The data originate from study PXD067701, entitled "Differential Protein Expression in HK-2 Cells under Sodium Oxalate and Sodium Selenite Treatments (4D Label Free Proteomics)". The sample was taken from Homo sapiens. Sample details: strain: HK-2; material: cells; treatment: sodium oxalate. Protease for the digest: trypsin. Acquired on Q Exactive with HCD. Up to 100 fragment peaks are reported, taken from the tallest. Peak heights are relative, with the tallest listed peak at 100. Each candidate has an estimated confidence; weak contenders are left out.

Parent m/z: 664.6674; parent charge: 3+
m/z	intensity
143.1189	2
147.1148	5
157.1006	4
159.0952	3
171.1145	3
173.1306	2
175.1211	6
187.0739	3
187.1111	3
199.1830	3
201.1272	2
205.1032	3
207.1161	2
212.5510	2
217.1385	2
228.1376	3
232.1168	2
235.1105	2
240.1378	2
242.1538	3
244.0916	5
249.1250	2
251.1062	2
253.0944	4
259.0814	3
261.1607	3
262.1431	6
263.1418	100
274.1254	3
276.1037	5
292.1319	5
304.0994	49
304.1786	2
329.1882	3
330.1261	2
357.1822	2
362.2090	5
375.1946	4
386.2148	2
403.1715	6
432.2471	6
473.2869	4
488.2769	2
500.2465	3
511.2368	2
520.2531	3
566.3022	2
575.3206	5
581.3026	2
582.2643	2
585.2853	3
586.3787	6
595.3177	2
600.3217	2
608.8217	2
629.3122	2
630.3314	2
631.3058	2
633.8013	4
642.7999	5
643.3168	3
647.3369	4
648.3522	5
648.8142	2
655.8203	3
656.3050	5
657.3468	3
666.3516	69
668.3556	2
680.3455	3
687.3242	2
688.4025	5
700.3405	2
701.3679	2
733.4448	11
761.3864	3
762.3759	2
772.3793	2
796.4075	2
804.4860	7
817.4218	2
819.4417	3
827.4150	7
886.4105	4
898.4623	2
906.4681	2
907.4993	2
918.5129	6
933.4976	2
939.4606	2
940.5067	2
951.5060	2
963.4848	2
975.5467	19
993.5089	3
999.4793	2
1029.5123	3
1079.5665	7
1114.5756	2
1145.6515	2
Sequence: IQEEEAEGISSMLSLNNK
Match probability: 0.90
Alternative assignments: none
Elemental formula: C82H138N22O33S
Monoisotopic mass: 1990.9517 Da
Precursor mass error: +14.4 ppm
Matched intensity: 7%
Bonds covered: 11 of 17
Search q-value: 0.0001
From protein: Inositol 1,4,5-trisphosphate-gated calcium channel ITPR3 (ITPR3, Q14573)
Protein's organism: Homo sapiens
Order not fixed by the main ion series: I1-Q2, E5-I9
Marked peaks:
147.1148 → y1
242.1538 → b2
261.1607 → y2
375.1946 → y3
488.2769 → y4
500.2465 → b4
575.3206 → y5
688.4025 → y6
819.4417 → y7
906.4681 → y8
993.5089 → y9
999.4793 → b9